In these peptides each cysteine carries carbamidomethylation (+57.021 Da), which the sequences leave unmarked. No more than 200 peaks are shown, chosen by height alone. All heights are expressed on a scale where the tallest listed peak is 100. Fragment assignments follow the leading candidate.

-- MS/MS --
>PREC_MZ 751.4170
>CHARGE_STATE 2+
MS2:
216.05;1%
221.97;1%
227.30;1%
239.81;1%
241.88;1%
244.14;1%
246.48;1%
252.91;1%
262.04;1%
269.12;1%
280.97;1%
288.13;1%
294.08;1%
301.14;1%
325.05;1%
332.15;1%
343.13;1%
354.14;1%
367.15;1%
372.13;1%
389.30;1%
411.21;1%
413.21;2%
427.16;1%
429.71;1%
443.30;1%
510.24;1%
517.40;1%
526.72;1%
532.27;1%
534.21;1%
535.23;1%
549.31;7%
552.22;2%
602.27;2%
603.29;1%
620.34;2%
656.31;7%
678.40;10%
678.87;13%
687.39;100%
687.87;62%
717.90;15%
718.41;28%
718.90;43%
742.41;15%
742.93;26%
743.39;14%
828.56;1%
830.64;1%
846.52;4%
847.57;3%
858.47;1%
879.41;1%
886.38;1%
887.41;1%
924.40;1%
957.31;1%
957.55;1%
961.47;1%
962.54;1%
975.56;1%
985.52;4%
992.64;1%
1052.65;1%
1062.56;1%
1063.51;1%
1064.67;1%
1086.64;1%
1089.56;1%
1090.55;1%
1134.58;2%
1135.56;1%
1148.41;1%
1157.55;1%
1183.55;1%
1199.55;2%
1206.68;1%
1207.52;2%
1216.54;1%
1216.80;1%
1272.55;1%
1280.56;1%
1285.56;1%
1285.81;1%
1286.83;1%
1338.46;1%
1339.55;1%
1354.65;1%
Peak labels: [(656.31, "b6+"), (678.40, "b12++"), (742.41, "precursor-H2O++"), (846.52, "y7+"), (847.57, "y7+ iso1"), (985.52, "b9+")]
Putative IDs:
* AQGRNEVMVTLRK | 90%
Formula: C62H112N22O19S
Mass error: -0.0 ppm
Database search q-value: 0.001
Species: Acidithiobacillus caldus
Observed mass: 1500.819 Da

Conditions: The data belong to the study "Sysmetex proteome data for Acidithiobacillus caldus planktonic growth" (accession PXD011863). Sample organism: Acidithiobacillus caldus. Sample details: material: planktonic cells. The enzyme used for digestion was trypsin. Note that the instrument was LTQ Orbitrap Elite. Fragments were measured at unit resolution, so match them within 0.5 m/z.